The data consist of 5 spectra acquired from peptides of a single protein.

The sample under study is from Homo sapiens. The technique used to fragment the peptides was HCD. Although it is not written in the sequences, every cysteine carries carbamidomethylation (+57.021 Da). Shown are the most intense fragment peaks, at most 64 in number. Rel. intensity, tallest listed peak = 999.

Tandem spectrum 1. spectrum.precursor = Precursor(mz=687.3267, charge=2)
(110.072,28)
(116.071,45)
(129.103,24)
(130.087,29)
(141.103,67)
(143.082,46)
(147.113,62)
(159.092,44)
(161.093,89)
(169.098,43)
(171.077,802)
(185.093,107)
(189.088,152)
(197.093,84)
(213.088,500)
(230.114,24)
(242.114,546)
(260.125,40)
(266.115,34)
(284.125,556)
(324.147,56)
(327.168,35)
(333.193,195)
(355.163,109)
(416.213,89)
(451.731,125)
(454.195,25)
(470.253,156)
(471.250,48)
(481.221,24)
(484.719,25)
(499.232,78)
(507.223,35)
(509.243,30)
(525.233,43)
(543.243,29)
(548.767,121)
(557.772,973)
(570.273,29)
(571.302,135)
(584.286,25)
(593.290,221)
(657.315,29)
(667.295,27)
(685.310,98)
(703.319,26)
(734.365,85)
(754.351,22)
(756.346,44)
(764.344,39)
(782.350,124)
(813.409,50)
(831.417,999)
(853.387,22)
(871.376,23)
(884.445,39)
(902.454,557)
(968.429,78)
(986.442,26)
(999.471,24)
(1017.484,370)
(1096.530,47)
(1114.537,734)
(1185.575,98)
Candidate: STAPDAPYTHWK, 0.99
Explained peaks: immonium H (110.072), y1-H2O (129.103), y1-NH3 (130.087), int. AP-CO (141.103), y1 (147.113), immonium W (159.092), a2 (161.093), int. AP (169.098), b2-H2O (171.077), int. PD-CO (185.093), b2 (189.088), int. PD (213.088), b3-H2O (242.114), b3 (260.125), int. APD (284.125), int. HW (324.147), y2 (333.193), int. APDA (355.163), y6(2+) (416.213), y7(2+) (451.731), b5-H2O (454.195), y3 (470.253), int. PYTH (499.232), y8(2+) (509.243), b6-H2O (525.233), b6 (543.243), y9-H2O(2+) (548.767), y9(2+) (557.772), y4 (571.302), y10-H2O(2+) (584.286), y10(2+) (593.290), int. PYTHW (685.310), y5 (734.365), y6-H2O (813.409), y6 (831.417), y7-H2O (884.445), y7 (902.454), y8-H2O (999.471), y8 (1017.484), y9-H2O (1096.530), y9 (1114.537), y10 (1185.575)

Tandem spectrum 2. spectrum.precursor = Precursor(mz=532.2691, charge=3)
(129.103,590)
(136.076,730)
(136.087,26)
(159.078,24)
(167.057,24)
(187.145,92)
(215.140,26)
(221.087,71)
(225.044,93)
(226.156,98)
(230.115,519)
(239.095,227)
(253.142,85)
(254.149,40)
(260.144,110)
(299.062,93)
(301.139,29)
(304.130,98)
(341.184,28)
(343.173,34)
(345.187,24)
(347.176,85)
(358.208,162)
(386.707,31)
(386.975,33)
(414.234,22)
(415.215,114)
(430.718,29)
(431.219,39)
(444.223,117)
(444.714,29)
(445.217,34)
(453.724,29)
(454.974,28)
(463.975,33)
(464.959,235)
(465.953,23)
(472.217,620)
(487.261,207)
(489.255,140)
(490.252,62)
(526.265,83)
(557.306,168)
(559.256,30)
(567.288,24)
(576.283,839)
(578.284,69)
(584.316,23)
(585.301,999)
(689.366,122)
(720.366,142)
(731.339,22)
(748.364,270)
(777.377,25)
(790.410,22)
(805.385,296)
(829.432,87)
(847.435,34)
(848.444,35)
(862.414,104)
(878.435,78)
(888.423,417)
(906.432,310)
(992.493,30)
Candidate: RGEEIYGTISMKPN, 0.99
Explained peaks: immonium Y (136.076), int. GT (159.078), int. TI-CO (187.145), int. TI (215.140), int. KP (226.156), y2 (230.115), int. MK (260.144), y3-NH3 (341.184), b3 (343.173), y6(2+) (345.187), int. SMK (347.176), y3 (358.208), y7-H2O(2+) (386.707), y8-H2O(2+) (415.215), a4 (444.223), b8-H2O(2+) (444.714), b8(2+) (453.724), b4 (472.217), y4 (489.255), parent-H2O(3+) (526.265), a5 (557.306), y5-NH3 (559.256), b5-H2O (567.288), y5 (576.283), b5 (585.301), y6 (689.366), a6 (720.366), b6-NH3 (731.339), b6 (748.364), y7 (790.410), b7 (805.385), y8-H2O (829.432), y8 (847.435), y8 iso1 (848.444), a8 (878.435), b8-H2O (888.423), b8 (906.432), y9-H2O (992.493)

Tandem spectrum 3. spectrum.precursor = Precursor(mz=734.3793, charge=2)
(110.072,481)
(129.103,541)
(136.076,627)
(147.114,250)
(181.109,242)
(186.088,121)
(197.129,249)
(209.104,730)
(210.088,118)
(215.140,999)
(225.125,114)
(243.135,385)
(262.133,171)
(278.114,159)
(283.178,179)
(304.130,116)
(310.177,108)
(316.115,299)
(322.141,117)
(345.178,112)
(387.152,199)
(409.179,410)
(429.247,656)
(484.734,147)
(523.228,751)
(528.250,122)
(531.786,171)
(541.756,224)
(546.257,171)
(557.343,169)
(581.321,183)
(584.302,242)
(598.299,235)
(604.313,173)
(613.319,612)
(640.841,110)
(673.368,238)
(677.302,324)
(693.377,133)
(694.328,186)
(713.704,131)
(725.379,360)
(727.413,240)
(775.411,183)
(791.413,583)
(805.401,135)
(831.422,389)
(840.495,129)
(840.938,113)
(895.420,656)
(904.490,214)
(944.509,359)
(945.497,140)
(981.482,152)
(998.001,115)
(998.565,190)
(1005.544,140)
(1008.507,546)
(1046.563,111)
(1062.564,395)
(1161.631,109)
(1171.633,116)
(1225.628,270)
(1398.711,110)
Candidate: EIYGTISM[+15.9949]KPNAK, 0.99
Explained peaks: y1-H2O (129.103), immonium Y (136.076), y1 (147.114), a2 (215.140), b2-H2O (225.125), b2 (243.135), int. YGT-H2O (304.130), int. YGT (322.141), y4 (429.247), y10(2+) (531.786), b5-H2O (546.257), y5 (557.343), y11-CH4SO(2+) (581.321), y11-H2O(2+) (604.313), y11(2+) (613.319), parent-H2O(2+) (725.379), y7-CH4SO (727.413), y7 (791.413), y8-CH4SO (840.495), y8 (904.490), y10-CH4SO (998.565), y9 (1005.544), y10 (1062.564), y11-CH4SO (1161.631), y11 (1225.628)
Probable co-eluting peptide: HAAENPGKYNILGTNTIM[+15.9949]DK, 3+, precursor 735.03. Ions: b2 (209.104), y3 (409.179), b5 (523.228), b7 (677.302), b8 (805.401), y8 (895.420), y9 (1008.507)

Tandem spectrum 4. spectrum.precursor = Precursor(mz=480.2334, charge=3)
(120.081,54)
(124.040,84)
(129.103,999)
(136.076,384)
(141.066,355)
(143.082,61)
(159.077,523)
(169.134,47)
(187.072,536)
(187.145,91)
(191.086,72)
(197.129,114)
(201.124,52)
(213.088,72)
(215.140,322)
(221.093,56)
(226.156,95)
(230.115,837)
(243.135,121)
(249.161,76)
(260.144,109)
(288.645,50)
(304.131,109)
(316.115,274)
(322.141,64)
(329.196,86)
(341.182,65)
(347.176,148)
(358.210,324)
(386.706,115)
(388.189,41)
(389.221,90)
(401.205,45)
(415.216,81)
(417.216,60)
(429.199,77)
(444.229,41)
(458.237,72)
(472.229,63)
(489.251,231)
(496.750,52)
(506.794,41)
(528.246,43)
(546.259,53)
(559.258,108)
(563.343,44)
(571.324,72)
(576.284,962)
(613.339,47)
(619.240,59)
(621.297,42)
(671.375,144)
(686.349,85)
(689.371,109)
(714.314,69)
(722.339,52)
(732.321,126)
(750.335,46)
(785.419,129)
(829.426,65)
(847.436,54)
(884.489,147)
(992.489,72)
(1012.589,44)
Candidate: GEEIYGTISMKPN, 0.99
Explained peaks: immonium Y (136.076), a2 (159.077), b2 (187.072), int. TI-CO (187.145), int. TI-H2O (197.129), int. IS (201.124), y2-NH3 (213.088), int. TI (215.140), int. YG (221.093), int. KP (226.156), y2 (230.115), int. EI (243.135), int. MK (260.144), y5(2+) (288.645), int. YGT-H2O (304.131), b3 (316.115), int. YGT (322.141), y3-NH3 (341.182), int. SMK (347.176), y3 (358.210), y7-H2O(2+) (386.706), a4 (401.205), y8-H2O(2+) (415.216), b4 (429.199), int. SMKP (444.229), y4-NH3 (472.229), y4 (489.251), y9-H2O(2+) (496.750), y5-NH3 (559.258), y5 (576.284), y6 (689.371), a7 (722.339), b7-H2O (732.321), b7 (750.335), y8-H2O (829.426), y8 (847.436), y9-H2O (992.489)

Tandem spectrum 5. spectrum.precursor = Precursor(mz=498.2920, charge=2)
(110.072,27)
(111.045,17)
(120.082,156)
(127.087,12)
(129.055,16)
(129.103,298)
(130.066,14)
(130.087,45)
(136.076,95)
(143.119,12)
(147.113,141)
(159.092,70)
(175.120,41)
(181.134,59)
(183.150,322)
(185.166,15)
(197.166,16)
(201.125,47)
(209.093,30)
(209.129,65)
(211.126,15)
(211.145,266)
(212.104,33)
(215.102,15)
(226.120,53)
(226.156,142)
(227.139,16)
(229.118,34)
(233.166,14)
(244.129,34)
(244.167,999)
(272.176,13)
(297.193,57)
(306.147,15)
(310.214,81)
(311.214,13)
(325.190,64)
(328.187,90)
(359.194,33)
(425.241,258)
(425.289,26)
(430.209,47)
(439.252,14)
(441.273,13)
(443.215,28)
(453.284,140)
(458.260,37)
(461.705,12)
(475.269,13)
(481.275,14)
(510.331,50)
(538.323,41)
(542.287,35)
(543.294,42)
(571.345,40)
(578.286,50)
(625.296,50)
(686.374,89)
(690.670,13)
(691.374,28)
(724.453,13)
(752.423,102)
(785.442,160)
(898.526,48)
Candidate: PLVDIVDPK, 0.99
Explained peaks: y1-H2O (129.103), y1-NH3 (130.087), y1 (147.113), a2 (183.150), int. DI-CO (201.125), b2 (211.145), int. VD (215.102), y2-H2O (226.156), y2-NH3 (227.139), int. DI (229.118), y2 (244.167), b3 (310.214), int. LVD (328.187), y3 (359.194), b4 (425.241), int. LVDI (441.273), int. DIVD (443.215), y4 (458.260), a5 (510.331), b5 (538.323), y5 (571.345), y6 (686.374), b7 (752.423), y7 (785.442), y8 (898.526)

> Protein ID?
Protein arginine N-methyltransferase 8 (PRMT8, Q9NR22).

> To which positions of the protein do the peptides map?
PLVDIVDPK (258-266), STAPDAPYTHWK (325-336), RGEEIYGTISMKPN (350-363), GEEIYGTISMKPN (351-363), EIYGTISMKPNAK (353-365).

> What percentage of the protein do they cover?
The sequence coverage is 37 of 394 residues, equal to 9%.